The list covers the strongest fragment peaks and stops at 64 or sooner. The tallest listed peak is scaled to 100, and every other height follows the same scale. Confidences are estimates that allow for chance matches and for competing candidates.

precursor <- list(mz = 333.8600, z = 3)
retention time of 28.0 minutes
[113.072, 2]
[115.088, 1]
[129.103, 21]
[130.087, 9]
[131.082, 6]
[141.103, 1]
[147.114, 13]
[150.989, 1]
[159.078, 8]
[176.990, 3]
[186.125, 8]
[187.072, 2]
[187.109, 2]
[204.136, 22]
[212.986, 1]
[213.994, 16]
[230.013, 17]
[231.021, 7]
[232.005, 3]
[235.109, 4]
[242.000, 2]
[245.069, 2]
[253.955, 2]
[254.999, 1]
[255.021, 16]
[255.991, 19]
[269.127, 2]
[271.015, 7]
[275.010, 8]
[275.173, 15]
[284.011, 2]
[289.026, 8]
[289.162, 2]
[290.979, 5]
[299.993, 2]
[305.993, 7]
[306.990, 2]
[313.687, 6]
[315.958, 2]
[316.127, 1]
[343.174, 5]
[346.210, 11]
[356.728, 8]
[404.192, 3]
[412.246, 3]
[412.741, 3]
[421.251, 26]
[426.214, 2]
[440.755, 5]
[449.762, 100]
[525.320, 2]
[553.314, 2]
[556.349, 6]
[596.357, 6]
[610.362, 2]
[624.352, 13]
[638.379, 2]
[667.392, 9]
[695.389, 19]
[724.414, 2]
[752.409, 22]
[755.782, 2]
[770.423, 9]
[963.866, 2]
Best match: TGERPLAAGK, 99%
Modified residues: none
Molecular formula: C42H74N14O14
Calculated mass: 998.5509 Da
Precursor mass error: +7.3 ppm
Matched intensity: 52%
Bonds covered: 8 of 9
Species: Homo sapiens
Observed mass: 998.558 Da
Residues whose order the peaks leave open: P5-L6
Ions assigned: y(1) at 147.114, y(2) at 204.136, y(3) at 275.173, y(4) at 346.210, y(6) at 556.349, y(7)^2 at 356.728, y(8)^2 at 421.251, y(9)^2 at 449.762, b(2) at 159.078, y(1)-H2O at 129.103, y(1)-NH3 at 130.087, y(2)-H2O at 186.125, y(2)-NH3 at 187.109, y(8)-H2O^2 at 412.246, y(8)-NH3^2 at 412.741, y(9)-H2O^2 at 440.755, b(4)-H2O at 426.214, a(2) at 131.082, internal GE at 187.072, internal GER at 343.174

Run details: Taxonomy: Homo sapiens. The fragments were produced by HCD.